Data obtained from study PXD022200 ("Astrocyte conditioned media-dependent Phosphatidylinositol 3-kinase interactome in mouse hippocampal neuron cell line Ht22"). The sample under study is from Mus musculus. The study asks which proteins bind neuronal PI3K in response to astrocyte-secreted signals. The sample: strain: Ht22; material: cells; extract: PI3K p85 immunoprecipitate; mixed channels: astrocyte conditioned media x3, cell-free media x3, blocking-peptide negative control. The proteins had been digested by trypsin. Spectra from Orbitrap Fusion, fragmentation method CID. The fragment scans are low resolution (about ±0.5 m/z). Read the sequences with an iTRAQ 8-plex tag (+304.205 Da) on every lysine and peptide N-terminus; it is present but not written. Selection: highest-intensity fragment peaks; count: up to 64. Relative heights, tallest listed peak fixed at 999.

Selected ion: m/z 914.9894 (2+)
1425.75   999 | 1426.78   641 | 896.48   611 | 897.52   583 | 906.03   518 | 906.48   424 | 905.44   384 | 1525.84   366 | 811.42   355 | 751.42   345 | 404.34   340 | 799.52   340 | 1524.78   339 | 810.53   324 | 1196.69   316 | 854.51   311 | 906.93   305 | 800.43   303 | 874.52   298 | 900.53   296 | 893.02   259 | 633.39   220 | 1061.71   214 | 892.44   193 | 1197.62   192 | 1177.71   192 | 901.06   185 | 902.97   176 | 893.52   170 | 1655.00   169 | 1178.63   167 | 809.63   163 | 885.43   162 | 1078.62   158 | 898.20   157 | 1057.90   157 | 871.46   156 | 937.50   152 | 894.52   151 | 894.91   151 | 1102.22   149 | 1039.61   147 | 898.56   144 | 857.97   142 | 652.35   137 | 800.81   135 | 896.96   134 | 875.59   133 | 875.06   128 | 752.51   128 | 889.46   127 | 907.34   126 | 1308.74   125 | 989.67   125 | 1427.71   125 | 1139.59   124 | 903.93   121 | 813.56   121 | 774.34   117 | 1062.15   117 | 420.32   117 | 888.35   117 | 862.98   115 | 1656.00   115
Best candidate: VTQGTTSVVQSFN[Deamidated]R
Confidence: 85%
Alternatives: VTQGTTSVVQ[Deamidated]SFNR 10%
The peaks do not settle the modification site.
Modifications: deamidation on N13
Formula: C71[13C]7H129N22[15N]O27
Monoisotopic mass: 1827.9633 Da
Mass error: +0.5 ppm
Bonds covered: 7 of 13
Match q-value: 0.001
Precursor neutral mass: 1827.964 Da
Residues whose order the peaks leave open: T2-Q3, S7-V8, Q10-N13
Fragment matches for the first candidate: y13 (1425.75) | y13 M+1 (1426.78) | prec-H2O++ (906.03) | y6 (751.42) | b1 (404.34) | y11 (1196.69) | b6-H2O (874.52) | b3 (633.39) | b8-NH3 (1061.71) | b6 (892.44) | y11 M+1 (1197.62) | b9 (1177.71) | b13 (1655.00) | b8 (1078.62) | y8 (937.50) | y5 (652.35) | y6 M+1 (752.51) | y10 (1139.59) | y3-NH3 (420.32) | b13 M+1 (1656.00)